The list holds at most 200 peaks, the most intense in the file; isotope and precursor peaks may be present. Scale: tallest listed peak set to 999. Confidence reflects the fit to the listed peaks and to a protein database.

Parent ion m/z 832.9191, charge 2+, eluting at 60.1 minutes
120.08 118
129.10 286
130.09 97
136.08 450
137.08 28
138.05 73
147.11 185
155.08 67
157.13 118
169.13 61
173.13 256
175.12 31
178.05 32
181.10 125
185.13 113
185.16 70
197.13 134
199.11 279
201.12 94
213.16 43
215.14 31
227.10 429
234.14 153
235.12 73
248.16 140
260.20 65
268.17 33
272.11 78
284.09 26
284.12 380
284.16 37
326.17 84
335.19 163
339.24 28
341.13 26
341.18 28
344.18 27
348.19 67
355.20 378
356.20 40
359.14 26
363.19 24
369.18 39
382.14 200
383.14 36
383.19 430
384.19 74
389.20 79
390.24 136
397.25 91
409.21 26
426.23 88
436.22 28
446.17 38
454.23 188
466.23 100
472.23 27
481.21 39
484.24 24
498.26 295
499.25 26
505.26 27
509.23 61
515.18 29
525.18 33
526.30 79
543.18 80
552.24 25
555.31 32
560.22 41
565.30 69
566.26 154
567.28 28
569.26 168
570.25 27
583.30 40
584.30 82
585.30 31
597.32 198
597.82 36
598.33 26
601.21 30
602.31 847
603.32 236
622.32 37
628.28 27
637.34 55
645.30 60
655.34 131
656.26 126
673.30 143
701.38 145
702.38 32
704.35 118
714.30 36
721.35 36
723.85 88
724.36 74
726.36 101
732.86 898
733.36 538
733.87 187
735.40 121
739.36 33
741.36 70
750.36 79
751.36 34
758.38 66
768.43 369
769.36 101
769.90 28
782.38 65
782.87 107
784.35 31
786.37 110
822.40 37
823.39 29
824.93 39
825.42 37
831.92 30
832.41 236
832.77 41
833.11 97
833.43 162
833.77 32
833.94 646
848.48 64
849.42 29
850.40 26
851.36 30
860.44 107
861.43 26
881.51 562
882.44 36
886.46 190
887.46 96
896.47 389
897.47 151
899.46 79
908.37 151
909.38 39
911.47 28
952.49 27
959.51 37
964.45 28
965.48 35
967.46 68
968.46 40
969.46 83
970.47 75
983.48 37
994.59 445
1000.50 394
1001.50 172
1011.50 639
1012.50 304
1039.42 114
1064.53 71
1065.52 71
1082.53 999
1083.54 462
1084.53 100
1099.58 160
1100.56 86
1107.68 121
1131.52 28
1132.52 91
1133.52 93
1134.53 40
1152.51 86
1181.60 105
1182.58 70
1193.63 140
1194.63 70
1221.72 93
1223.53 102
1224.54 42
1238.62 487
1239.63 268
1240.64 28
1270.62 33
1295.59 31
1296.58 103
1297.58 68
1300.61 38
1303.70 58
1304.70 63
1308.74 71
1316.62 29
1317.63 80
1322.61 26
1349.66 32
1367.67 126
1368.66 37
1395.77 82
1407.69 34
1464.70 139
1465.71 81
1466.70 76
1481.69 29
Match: ALYW[+31.9898]VNGQVPDGVSK
Posterior probability: 90%
PTMs: dioxidation on W4
Chemical formula: C75H113N19O24
Share of listed intensity explained: 18%
Protein match: Apolipoprotein B-100 (APOB, P04114)
Location: 718-732
Residues the ladder does not order: A1-L2, G7-Q8, G12-V13
Assigned peaks: 129.10 is y1-H2O+, 130.09 is y1-NH3+, 136.08 is imm Y, 137.08 is imm Y 13C, 147.11 is y1+, 157.13 is a2+, 185.13 is b2+, 234.14 is y2+, 348.19 is b3+, 369.18 is VPDG internal, 390.24 is y4+, 481.21 is YW[+31.9898]V internal, 505.26 is y5+, 566.26 is b4+, 584.30 is y6-H2O+, 602.31 is y6+, 603.32 is y6+ 13C, 701.38 is y7+, 702.38 is y7+ 13C, 886.46 is y9+, 887.46 is y9+ 13C, 964.45 is b8+, 983.48 is y10-NH3+, 1000.50 is y10+, 1099.58 is y11+, 1300.61 is y12-NH3+, 1317.63 is y12+

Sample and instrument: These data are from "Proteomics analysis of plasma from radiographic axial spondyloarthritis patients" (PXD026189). Taxon: Homo sapiens. Digest: trypsin. The data come from Q Exactive HF.